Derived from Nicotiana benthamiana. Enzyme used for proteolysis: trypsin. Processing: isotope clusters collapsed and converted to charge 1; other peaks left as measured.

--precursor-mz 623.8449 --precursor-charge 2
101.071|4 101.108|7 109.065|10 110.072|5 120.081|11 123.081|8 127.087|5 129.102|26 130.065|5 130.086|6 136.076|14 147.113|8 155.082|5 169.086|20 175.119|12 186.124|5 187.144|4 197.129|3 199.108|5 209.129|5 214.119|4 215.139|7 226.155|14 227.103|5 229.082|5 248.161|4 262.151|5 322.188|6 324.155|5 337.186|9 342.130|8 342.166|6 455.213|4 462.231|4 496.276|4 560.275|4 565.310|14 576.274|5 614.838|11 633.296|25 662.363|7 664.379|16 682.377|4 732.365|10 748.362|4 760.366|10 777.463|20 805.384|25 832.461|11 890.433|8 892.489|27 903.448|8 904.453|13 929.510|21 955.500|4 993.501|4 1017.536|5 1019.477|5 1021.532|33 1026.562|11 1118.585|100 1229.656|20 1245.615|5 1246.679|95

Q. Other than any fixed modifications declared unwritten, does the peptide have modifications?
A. No reportable modification.

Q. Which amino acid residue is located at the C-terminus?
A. Arginine [R].

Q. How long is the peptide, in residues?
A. Residue count: 10.

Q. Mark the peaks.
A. y9 (1118.585) | parent (1246.679) | y8 (1021.532) | y7 (892.489) | y6 (777.463) | y5 (664.379) | b2 (226.155) | imm. Y (136.076) | y4 (565.310) | y1 (175.119) | parent-18^2 (614.838) | b3-18 (337.186) | PED internal (342.130) | a1 (101.108) | b2-17 (209.129) | b6 (682.377) | PEDL internal (455.213)

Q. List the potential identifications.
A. KPEDLVLNYR (prob. 0.99)

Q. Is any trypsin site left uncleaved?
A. No site was missed.